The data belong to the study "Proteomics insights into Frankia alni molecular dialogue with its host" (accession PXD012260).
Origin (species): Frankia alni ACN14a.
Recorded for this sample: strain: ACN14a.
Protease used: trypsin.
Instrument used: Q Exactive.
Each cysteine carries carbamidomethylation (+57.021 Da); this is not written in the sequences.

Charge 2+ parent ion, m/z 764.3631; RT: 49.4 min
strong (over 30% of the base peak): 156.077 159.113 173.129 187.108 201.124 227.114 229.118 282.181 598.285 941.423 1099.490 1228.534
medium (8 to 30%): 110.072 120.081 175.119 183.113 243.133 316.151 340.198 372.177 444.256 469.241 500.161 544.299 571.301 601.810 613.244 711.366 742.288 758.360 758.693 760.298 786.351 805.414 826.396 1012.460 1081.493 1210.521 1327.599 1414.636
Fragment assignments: y1+ = 156.08 | y2+ = 227.11 | y3+ = 340.20 | y4+ = 469.24 | y5+ = 598.29 | y6+ = 711.37 | y7+ = 826.40 | y8+ = 941.42 | y9+ = 1012.46 | y10+ = 1099.49 | y11+ = 1228.53 | y12+ = 1327.60 | y13+ = 1414.64 | b2+ = 201.12 | y11-H2O+ = 1210.52 | b2-H2O+ = 183.11 | b3-H2O+ = 282.18 | a2+ = 173.13 | int. SV-CO = 159.11 | int. SV = 187.11 | int. VE = 229.12 | int. IE = 243.13 | int. SVE = 316.15 | int. IEE = 372.18 | Imm-H = 110.07
Interpretation: ISVESADDIEELAH
Conf.: 99%
Elemental formula: C64H102N16O27; Precursor error: +1.1 ppm; Bond coverage: 13 of 13; Protein match: Integral membrane export protein (FRAAL1424, Q0RQU1); Precursor neutral mass: 1526.712 Da